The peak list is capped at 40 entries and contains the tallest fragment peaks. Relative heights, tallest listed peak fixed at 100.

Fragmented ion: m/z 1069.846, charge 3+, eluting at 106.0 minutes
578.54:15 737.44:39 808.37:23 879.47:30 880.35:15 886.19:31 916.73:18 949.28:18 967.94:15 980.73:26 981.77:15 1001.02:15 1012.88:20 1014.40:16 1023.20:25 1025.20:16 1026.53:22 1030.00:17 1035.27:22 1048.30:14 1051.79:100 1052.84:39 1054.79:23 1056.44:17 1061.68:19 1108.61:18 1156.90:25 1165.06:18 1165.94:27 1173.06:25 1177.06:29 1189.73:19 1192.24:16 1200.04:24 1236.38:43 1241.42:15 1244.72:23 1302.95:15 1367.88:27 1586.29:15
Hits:
#1 DIKEK(+58.01)LC(+57.02)YVALDFENEMATAASSSSLEK (prob. 0.15)
#2 DIK(+58.01)EKLC(+57.02)YVALDFENEMATAASSSSLEK (prob. 0.15)
The peaks do not settle the modification site.
Peak assignments (best match): 737.44 y7, 808.37 y8, 879.47 y9, 880.35 y9+i, 949.28 b15^2, 980.73 y10, 981.77 y10+i, 1001.02 y19^2, 1051.79 y11, 1052.84 y11+i, 1108.61 b8, 1165.06 b19^2, 1189.73 b9-18, 1236.38 b21^2

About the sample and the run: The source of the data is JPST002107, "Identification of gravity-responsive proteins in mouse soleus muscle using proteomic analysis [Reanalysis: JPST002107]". Sample source (organism): Mus musculus. Protease used: trypsin. Fragmentation was carried out by CID, with LTQ Orbitrap Elite as the instrument. Fragments were measured at unit resolution, so match them within 0.5 m/z.